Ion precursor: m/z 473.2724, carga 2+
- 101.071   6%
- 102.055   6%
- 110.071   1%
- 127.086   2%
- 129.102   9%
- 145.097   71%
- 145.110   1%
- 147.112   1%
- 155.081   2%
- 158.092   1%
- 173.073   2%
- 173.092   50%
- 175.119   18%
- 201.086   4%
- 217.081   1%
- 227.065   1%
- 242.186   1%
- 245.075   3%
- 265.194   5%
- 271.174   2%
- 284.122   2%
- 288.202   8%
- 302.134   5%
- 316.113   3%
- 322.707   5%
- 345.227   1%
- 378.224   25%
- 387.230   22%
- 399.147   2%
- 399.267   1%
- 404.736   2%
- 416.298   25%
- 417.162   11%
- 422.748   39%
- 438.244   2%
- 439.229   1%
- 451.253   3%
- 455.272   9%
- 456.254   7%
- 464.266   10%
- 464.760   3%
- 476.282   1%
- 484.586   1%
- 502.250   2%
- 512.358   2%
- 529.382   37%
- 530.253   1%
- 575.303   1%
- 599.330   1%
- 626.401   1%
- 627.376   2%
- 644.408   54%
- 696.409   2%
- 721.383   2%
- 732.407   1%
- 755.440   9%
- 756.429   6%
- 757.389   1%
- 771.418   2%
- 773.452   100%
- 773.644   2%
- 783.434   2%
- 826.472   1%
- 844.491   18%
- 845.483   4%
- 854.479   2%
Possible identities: {"TAEDIKIR": 0.75, "TAEDLKLR": 0.20}
Neutral mass: 944.530 Da
Interpreted peaks (first sequence): y6 = 773.452; a2 = 145.097; y5 = 644.408; b2 = 173.092; y7^2 = 422.748; y4 = 529.382; y3 = 416.298; y6-H2O^2 = 378.224; y6^2 = 387.230; y7 = 844.491; y1 = 175.119; b4 = 417.162; p-H2O^2 = 464.266; y6-H2O = 755.440; y2 = 288.202; Imm-E = 102.055; y6-NH3 = 756.429; y5^2 = 322.707; b3 = 302.134; y4^2 = 265.194; internal AE = 201.086; internal ED = 245.075; p-NH3^2 = 464.760; internal AED = 316.113; b2-H2O = 155.081; b3-H2O = 284.122; y4-NH3 = 512.358; y2-NH3 = 271.174; b4-H2O = 399.147; b7 = 771.418; y5-NH3 = 627.376; internal ED-H2O = 227.065; y3-NH3 = 399.267; y1-NH3 = 158.092; y5-H2O = 626.401; internal IK = 242.186; y7-H2O = 826.472; internal ED-CO = 217.081

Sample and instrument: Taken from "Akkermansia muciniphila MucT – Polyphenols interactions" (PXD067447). Taxon: Akkermansia muciniphila ATCC BAA-835. Sample conditions: strain: MucT (ATCC BAA-835); material: cells; medium: basal medium; treatment: vehicle control; time: 21 h. Peptides were produced with trypsin as the protease. Instrument: Orbitrap Exploris 480 (fragmentation by HCD).